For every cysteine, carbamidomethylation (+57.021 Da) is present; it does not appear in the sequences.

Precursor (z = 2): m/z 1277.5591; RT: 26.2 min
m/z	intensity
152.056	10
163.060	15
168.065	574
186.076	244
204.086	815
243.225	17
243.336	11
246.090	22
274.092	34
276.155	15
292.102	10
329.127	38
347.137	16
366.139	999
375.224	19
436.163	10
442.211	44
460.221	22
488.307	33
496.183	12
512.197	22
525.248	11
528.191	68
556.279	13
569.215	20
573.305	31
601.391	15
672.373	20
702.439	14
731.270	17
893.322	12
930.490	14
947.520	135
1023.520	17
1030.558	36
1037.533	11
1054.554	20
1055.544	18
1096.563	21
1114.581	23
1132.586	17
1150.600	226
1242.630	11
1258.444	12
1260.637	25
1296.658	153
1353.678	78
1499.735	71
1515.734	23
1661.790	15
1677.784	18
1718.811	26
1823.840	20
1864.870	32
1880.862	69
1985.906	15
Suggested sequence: NMTLLVEK with an N-glycan of about 1607 Da, composition not settled (90%)
Neutral mass: 2553.104 Da
Ions assigned: 168.065 (ox HexNAc-2H2O); 186.076 (ox HexNAc-H2O); 204.086 (ox HexNAc); 246.090 (b2); 276.155 (y2); 329.127 (b3-18); 347.137 (b3); 366.139 (ox HexHexNAc); 375.224 (y3); 442.211 (b4-18); 460.221 (b4); 488.307 (y4); 512.197 (ox HexHexNAcFuc); 528.191 (ox Hex2HexNAc); 556.279 (b5-17); 573.305 (b5); 601.391 (y5); 672.373 (b6); 702.439 (y6); 947.520 (Y0); 1150.600 (Y1); 1296.658 (Y1+Fuc); 1353.678 (Y2); 1499.735 (Y2+Fuc); 1515.734 (Y3); 1677.784 (Y4)

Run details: Protein cleavage by trypsin. MS/MS fragmentation: HCD.